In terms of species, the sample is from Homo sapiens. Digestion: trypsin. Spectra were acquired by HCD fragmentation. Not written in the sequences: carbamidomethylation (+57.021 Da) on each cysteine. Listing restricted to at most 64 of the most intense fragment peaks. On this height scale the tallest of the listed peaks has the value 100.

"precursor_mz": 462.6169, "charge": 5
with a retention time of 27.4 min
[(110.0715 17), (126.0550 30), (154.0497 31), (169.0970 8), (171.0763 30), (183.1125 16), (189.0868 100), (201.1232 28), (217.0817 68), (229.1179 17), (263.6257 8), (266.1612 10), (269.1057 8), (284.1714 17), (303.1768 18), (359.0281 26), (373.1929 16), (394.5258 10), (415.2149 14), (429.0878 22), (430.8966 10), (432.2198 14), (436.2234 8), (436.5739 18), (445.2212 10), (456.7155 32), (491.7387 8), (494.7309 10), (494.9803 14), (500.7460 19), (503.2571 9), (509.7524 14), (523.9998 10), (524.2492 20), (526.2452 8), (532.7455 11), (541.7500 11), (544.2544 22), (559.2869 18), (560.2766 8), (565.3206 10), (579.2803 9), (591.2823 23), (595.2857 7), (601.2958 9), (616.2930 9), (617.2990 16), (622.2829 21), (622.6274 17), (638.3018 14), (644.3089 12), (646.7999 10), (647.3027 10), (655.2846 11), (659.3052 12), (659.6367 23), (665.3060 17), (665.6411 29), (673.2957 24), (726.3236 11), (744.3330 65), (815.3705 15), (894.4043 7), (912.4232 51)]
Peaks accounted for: {"y2+ +HK": 284.1714, "y3+ +M": 415.2149, "y4+ +E": 544.2544, "y5+ +E": 673.2957, "y6+ +A": 744.3330, "y7+ +A": 815.3705, "y8+ +P": 912.4232, "y8++": 456.7155, "y15+++": 560.2766, "y16+++ +G": 579.2803, "y18+++ +EE": 665.3060, "b2+ +SE": 217.0817, "y2-H2O+": 266.1612, "y4-H2O+": 526.2452, "y4-H2O++": 263.6257, "y5-H2O+": 655.2846, "y6-H2O+": 726.3236, "a2+": 189.0868, "internal-PA": 169.0970, "internal-EV-CO": 201.1232, "internal-EV": 229.1179, "internal-MH": 269.1057, "immonium H": 110.0715, "y18+++ isotope": 665.6411}
Candidate peptides: {"SEVEEGHGKLPSM[Oxidation]PAAEEMHK": "99%"}
Elemental formula: C96H153N27O35S2
Monoisotopic mass: 2308.0464 Da
Precursor mass error: +0.8 ppm
Source protein: Protein ITPRID2 (ITPRID2, P28290)
Precursor neutral mass: 2308.048 Da
Stretches of unproven order: S1-E2, H7-M13, H20-K21